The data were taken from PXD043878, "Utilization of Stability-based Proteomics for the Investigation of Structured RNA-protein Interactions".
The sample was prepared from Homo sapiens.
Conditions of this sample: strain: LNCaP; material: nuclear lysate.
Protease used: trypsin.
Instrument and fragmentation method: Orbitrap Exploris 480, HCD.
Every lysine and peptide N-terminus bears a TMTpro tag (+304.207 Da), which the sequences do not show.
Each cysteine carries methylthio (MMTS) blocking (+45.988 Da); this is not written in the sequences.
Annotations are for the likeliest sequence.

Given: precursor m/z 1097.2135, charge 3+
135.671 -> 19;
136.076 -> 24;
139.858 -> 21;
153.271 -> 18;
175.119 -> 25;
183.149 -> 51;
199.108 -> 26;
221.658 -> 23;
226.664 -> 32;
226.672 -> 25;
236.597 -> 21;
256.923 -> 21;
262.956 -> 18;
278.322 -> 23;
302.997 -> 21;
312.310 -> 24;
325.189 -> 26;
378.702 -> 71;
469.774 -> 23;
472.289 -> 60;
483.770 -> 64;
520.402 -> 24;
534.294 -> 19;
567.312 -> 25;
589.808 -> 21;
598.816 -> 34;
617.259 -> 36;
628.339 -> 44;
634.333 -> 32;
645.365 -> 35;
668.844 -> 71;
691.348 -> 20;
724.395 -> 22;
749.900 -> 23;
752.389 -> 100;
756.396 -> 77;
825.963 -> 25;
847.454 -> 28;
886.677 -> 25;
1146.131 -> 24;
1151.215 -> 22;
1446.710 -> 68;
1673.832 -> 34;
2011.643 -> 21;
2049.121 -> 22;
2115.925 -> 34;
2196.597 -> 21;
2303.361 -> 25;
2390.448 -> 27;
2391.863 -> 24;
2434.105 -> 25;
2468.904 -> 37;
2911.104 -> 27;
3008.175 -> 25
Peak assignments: 175.119 is y1 +R | 472.289 is y4 +SPL | 1446.710 is y13 | 1673.832 is y15 +NL | 628.339 is b3 +ADH | 756.396 is b4 +Q | 378.702 is b4++ | 483.770 is b6++ +PL | 534.294 is b7++ +T | 598.816 is b8++ +E | 634.333 is b9++ +A | 589.808 is b8-H2O++ | 668.844 is b10-H2O++ | 325.189 is internal NLP | 136.076 is immonium Y
Assignment: ADHQPLTEASYVNLPTIALCNTDSPLR, 90%
Modifications: only the fixed ones
Intensity explained: 39%
Order not shown by the fragments: A1-H3, P5-L6, S10-V12, N13-L14, P15-D23, S24-L26